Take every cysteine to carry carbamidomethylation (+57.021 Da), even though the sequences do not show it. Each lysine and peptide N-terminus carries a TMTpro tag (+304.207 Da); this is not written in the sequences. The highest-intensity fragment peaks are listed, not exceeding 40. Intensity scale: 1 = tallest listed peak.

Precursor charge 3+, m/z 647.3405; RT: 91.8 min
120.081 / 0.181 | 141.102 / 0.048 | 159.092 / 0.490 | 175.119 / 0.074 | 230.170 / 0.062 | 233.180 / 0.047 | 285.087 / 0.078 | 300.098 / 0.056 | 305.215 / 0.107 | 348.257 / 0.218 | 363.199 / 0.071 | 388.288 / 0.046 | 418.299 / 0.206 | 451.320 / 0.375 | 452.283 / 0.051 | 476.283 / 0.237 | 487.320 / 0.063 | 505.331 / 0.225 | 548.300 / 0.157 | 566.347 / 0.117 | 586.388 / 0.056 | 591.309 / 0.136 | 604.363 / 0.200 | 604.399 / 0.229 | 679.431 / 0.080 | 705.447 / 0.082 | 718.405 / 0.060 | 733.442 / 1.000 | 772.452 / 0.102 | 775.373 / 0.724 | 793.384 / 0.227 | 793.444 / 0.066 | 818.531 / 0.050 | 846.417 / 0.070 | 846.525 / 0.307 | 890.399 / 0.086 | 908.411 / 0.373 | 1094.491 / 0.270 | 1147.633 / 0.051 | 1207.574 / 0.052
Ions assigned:
175.119 → y1
363.199 → y3
476.283 → y4
591.309 → y5
793.384 → y6
908.411 → y7
1094.491 → y8
1207.574 → y9
418.299 → b1
505.331 → b2
604.399 → b3
733.442 → b4
846.525 → b5
1147.633 → b7
775.373 → y6-H2O
890.399 → y7-H2O
487.320 → b2-H2O
586.388 → b3-H2O
705.447 → a4
818.531 → a5
159.092 → immonium W
305.215 → tag ion
Candidates, best first:
* LSVEIWDW[Oxidation]DLTSR (prob. 0.90)
Molecular formula: C82[13C]7H135N19[15N]2O27
Calculated monoisotopic mass: 1939.0012 Da
Bond coverage: 11 of 12
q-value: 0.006
Neutral mass: 1939.000 Da

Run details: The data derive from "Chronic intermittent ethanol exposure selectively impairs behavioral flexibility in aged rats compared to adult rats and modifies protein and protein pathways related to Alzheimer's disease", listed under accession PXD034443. The sample analysed here came from Rattus norvegicus. Conditions of this sample: material: hippocampus; time: aged (70 weeks old at start); tmt mix: ethanol gavage and water gavage rats; fraction: 4. Digestion of the proteins employed trypsin. Data were collected on Q Exactive HF.